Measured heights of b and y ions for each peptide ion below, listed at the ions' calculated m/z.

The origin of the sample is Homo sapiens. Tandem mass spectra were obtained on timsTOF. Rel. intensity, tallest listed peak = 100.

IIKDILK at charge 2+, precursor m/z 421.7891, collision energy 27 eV
373.281 | 37.43 "y(3)"
470.297 | 43.85 "b(4)"
488.308 | 59.38 "y(4)"
583.381 | 17.54 "b(5)"
616.403 | 100.00 "y(5)"
696.465 | 10.24 "b(6)"
729.487 | 78.66 "y(6)"

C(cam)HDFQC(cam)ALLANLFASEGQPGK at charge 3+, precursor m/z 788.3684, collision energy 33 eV
204.134 | 50.29 "y(2)"
301.187 | 68.55 "y(3)"
413.124 | 54.10 "b(3)"
424.644 | 63.53 "b(6) 2+"
429.246 | 50.29 "y(4)"
460.163 | 57.86 "b(7) 2+"
460.727 | 35.23 "y(9) 2+"
486.267 | 64.16 "y(5)"
516.705 | 71.04 "b(8) 2+"
560.192 | 51.56 "b(4)"
573.247 | 57.86 "b(9) 2+"
574.291 | 22.01 "y(11) 2+"
608.766 | 100.00 "b(10) 2+"
609.809 | 72.31 "y(12) 2+"
615.310 | 57.23 "y(6)"
665.787 | 86.82 "b(11) 2+"
666.351 | 31.45 "y(13) 2+"
688.251 | 22.01 "b(5)"
702.342 | 35.23 "y(7)"
722.329 | 96.24 "b(12) 2+"
758.412 | 50.93 "y(15) 2+"
773.379 | 83.01 "y(8)"
795.863 | 64.16 "b(13) 2+"
831.382 | 67.29 "b(14) 2+"
838.427 | 47.80 "y(16) 2+"
848.281 | 60.40 "b(6)"
902.457 | 27.66 "y(17) 2+"
919.319 | 47.17 "b(7)"
920.447 | 72.95 "y(9)"
1031.959 | 44.02 "b(18) 2+"
1032.403 | 34.59 "b(8)"
1033.504 | 60.40 "y(19) 2+"
1033.531 | 44.02 "y(10)"
1108.996 | 44.65 "b(20) 2+"
1145.487 | 32.71 "b(9)"
1147.574 | 55.32 "y(11)"
1216.524 | 30.20 "b(10)"
1218.611 | 27.66 "y(12)"
1330.567 | 15.72 "b(11)"
1331.695 | 41.50 "y(13)"
1443.651 | 21.39 "b(12)"
1444.779 | 37.11 "y(14)"

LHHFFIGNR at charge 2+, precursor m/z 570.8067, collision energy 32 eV
251.150 | 77.39 "b(2)"
388.209 | 100.00 "b(3)"
535.278 | 36.99 "b(4)"
682.346 | 67.14 "b(5)"
753.404 | 74.66 "y(6)"
795.430 | 30.81 "b(6)"
890.463 | 93.85 "y(7)"